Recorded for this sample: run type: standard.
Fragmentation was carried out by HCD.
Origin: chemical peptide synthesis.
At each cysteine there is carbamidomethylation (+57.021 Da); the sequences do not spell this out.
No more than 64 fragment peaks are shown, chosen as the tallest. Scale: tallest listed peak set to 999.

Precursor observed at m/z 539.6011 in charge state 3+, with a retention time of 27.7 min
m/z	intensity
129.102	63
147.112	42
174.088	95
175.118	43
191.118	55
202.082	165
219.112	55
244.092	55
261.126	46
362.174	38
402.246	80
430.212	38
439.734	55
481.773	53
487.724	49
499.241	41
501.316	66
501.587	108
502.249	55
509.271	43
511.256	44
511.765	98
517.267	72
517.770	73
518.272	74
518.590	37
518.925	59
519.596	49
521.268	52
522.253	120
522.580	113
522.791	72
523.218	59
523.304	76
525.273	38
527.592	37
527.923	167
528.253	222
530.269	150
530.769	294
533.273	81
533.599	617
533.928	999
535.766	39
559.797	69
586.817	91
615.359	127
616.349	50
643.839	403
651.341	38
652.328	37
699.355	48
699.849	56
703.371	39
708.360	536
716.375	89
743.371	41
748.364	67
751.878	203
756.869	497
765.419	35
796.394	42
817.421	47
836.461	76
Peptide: NSENQRSWNVNLR - very high, 99%
Modified residues: none
Stretches of unproven order: R6-W8, N11-L12
Ion assignments: 174.09 a2, 175.12 y1, 202.08 b2, 244.09 internal EN, 402.25 y3, 501.32 y4, 501.59 y12^3+, 522.79 y8^2+, 528.25 internal ENQR, 533.60 p-18^3+, 533.93 p-17^3+, 586.82 y9^2+, 615.36 y5, 643.84 y10^2+, 699.36 y11-18^2+, 699.85 y11-17^2+, 708.36 y11^2+, 743.37 y12-17^2+, 751.88 y12^2+